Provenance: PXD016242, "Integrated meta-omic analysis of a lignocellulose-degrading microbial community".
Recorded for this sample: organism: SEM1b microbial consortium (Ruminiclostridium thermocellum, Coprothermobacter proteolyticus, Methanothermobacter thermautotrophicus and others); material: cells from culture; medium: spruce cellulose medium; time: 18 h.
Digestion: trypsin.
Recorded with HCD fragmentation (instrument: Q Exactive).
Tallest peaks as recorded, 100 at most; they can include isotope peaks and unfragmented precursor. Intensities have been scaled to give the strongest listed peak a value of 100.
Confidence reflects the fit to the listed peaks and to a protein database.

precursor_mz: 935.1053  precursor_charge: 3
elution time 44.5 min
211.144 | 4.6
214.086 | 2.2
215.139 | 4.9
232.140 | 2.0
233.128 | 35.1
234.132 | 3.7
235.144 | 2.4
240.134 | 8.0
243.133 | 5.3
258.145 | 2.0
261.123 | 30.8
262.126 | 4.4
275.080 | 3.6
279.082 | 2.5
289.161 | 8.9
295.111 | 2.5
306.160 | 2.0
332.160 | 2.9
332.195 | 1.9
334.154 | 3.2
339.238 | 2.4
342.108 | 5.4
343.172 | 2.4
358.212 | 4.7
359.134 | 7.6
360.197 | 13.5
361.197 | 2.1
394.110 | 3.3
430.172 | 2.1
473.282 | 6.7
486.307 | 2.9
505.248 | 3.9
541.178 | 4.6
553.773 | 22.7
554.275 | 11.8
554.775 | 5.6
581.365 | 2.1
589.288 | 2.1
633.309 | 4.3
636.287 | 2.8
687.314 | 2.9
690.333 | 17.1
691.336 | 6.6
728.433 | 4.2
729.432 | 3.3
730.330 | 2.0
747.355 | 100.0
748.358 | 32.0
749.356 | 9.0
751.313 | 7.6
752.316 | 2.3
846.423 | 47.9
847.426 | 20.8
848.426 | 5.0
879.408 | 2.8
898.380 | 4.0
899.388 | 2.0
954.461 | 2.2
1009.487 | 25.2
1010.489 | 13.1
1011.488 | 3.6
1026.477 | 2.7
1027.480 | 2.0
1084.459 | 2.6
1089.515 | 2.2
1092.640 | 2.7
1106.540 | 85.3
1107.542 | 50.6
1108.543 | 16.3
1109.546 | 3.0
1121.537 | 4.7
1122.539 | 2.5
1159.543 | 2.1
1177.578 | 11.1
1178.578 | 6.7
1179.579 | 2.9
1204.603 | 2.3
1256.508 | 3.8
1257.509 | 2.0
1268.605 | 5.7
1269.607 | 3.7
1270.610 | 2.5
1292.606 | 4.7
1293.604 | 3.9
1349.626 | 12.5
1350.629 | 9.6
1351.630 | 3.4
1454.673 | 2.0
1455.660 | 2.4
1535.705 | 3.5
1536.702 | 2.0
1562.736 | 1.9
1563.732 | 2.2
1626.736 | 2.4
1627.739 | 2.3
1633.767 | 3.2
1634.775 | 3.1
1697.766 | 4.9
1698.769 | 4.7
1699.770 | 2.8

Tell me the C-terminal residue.
Arginine, i.e. R.

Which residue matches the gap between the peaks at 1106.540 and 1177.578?
The observed gap, 71.038, agrees with the residue mass of alanine (A), 71.037.

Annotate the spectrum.
int. PL (211.144), a2 (215.139), y2 (232.140), int. PY-CO (233.128), int. PY-CO iso1 (234.132), int. EK-H2O (240.134), b2 (243.133), int. EK (258.145), int. PY (261.123), int. PY iso1 (262.126), int. GGC(cam) (275.080), int. M(ox)M (279.082), y3 (289.161), int. FM(ox) (295.111), int. FW-CO (306.160), int. APY (332.160), int. FW (334.154), int. KPL (339.238), y4-NH3 (343.172), int. PLF (358.212), int. WGD (359.134), y4 (360.197), y4 iso1 (361.197), int. M(ox)MD (394.110), int. WGDA (430.172), y5 (473.282), int. KPLF (486.307), y10^2+ (505.248), int. FM(ox)MD (541.178), y11^2+ (553.773), y11^2+ iso1 (554.275), y11^2+ iso2 (554.775), b5 (581.365), y12^2+ (589.288), y6 (633.309), int. PLFM(ox)M (636.287), y7 (690.333), y7 iso1 (691.336), b6 (728.433), b6 iso1 (729.432), y8-NH3 (730.330), y8 (747.355), y8 iso1 (748.358), y8 iso2 (749.356), int. PLFM(ox)MD (751.313), int. PLFM(ox)MD iso1 (752.316), y9 (846.423), y9 iso1 (847.426), y9 iso2 (848.426), y10 (1009.487), y10 iso1 (1010.489), y10 iso2 (1011.488), y11-NH3 (1089.515), y11 (1106.540), y11 iso1 (1107.542), y11 iso2 (1108.543), y11 iso3 (1109.546), b9 (1121.537), b9 iso1 (1122.539), y12 (1177.578), y12 iso1 (1178.578), y12 iso2 (1179.579), b10-CH4SO (1204.603), b10 (1268.605), b10 iso1 (1269.607), b10 iso2 (1270.610), y13 (1292.606), y13 iso1 (1293.604), y14 (1349.626), y14 iso1 (1350.629), y14 iso2 (1351.630), b11 (1454.673), y15 (1535.705), y15 iso1 (1536.702), b13-CH4SO (1562.736), b13-CH4SO iso1 (1563.732), b13 (1626.736), b13 iso1 (1627.739), b14-CH4SO (1633.767), b14-CH4SO iso1 (1634.775), b14 (1697.766), b14 iso1 (1698.769), b14 iso2 (1699.770)

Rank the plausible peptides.
LEKPLFM(ox)MDFWGDAPYVGGC(cam)IAGGR
Reliability: 0.90
Close rivals: LEKPLFMM(ox)DFWGDAPYVGGC(cam)IAGGR 0.05
Positional isomers that this scan does not fully resolve.

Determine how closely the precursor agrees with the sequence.
-1.0 ppm, based on a calculated m/z of 935.1062.

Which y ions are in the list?
y2, y3, y4, y5, y6, y7, y8, y9, y10, y11, y12, y13, y14 and y15.